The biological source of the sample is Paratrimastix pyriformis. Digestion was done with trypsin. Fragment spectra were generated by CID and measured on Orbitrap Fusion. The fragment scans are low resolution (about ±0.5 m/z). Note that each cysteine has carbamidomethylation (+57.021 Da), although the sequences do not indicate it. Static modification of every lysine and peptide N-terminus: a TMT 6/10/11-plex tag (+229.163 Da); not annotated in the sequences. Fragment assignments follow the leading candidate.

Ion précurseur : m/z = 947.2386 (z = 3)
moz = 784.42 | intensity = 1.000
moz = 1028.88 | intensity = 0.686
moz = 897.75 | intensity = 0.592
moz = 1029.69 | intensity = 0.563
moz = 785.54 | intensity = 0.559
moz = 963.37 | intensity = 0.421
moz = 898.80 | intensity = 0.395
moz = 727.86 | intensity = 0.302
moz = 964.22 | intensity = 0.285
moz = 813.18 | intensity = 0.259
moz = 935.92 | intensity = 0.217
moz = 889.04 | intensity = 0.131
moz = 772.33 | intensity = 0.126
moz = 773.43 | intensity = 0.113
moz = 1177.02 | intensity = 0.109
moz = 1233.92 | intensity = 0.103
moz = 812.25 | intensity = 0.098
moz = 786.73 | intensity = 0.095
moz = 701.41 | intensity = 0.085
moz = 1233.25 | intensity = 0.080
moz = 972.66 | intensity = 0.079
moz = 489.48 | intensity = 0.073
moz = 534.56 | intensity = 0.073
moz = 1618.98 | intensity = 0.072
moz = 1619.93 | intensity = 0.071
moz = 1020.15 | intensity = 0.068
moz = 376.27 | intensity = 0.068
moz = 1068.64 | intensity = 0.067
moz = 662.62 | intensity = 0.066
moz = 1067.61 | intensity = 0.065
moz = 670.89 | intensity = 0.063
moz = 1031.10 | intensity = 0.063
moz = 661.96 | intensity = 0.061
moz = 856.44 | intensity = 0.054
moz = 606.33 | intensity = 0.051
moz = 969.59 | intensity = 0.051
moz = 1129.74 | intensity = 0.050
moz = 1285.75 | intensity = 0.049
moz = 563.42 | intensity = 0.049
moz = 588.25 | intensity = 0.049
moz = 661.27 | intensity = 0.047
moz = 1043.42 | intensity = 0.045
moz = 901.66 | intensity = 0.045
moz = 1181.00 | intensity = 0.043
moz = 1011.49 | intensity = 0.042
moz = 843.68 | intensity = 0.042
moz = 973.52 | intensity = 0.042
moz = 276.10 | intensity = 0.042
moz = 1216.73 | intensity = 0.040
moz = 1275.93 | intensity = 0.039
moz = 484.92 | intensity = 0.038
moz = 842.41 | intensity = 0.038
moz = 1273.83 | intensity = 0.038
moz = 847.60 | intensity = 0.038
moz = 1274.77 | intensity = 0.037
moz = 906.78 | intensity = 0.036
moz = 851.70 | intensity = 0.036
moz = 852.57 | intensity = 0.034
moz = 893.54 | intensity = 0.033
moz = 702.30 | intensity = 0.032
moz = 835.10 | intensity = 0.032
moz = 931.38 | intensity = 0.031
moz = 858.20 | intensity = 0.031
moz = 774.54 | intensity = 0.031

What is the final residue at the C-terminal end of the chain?
Lysine, symbol K.

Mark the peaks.
376.27 y1 +K, 489.48 y2 +L, 897.75 y6, 1129.74 y8 +TM, 1216.73 y9 +S, 1273.83 y10 +G, 1177.02 y21^2, 701.41 b5, 772.33 b6 +A, 1067.61 b9 +PVV, 670.89 b12^2 +GSE, 727.86 b13^2 +I, 812.25 b15^2 +IG, 906.78 b17^2 +ST, 851.70 b7-H2O, 661.96 b12-H2O^2, 963.37 b18-H2O^2, 784.42 y5 or b14^2, 1028.88 b19^2 or y7, 702.30 b5+i, 898.80 y6+i, 1274.77 y10+i

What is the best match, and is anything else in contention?
AVSTLAPVVGSEIIGSTMLPVVLK
Certainty: 99%

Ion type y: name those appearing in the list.
y1, y2, y6, y8, y9, y10 and y21.

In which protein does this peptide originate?
Serine/threonine-protein phosphatase 2A 65 kDa regulatory subunit A beta (PAPYR_3835, A0ABQ8ULQ0), residues 510 to 533.

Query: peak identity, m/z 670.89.
mz=670.89; ion=b12^2; description=the first 12 residues (AVSTLAPVVGSE), charge 2+